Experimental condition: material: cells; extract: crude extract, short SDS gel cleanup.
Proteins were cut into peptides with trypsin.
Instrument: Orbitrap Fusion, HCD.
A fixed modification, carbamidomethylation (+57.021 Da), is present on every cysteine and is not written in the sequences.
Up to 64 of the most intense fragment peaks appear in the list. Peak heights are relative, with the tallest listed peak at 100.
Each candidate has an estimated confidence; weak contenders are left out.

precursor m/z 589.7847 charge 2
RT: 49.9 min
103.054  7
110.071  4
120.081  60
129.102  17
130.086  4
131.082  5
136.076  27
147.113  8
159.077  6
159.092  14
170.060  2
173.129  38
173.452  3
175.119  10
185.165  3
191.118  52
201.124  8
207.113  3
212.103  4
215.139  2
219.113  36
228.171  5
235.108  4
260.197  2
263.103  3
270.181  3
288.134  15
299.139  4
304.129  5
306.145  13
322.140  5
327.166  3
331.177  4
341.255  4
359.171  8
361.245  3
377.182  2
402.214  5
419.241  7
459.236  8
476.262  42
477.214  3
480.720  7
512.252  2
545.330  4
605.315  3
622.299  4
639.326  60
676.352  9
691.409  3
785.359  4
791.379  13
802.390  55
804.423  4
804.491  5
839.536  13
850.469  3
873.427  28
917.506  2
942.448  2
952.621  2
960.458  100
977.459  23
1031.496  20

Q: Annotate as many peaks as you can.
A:
y1	175.119
y3	419.241
y4	476.262
y5	639.326
y6	802.390
y7	873.427
y8	960.458
y9	1031.496
b2	219.113
b3	306.145
b4	377.182
y3-NH3	402.214
y4-NH3	459.236
y5-NH3	622.299
y6-NH3	785.359
y8-H2O	942.448
b3-H2O	288.134
b4-H2O	359.171
a2	191.118
internal AS-CO	131.082
internal AS	159.077
internal AY-CO	207.113
internal AY	235.108
internal SAY-H2O	304.129
internal SAY	322.140
F immonium	120.081
Y immonium	136.076

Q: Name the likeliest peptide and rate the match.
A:
- FASAYYGPFR, firm

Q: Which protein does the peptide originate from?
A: Delta-aminolevulinic acid dehydratase (hemB, A0AA86DXA6, Sulfurospirillum multivorans), residues 195 to 204.

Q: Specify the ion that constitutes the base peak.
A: m/z 960.458 is y8: the last 8 residues (SAYYGPFR), charge 1+.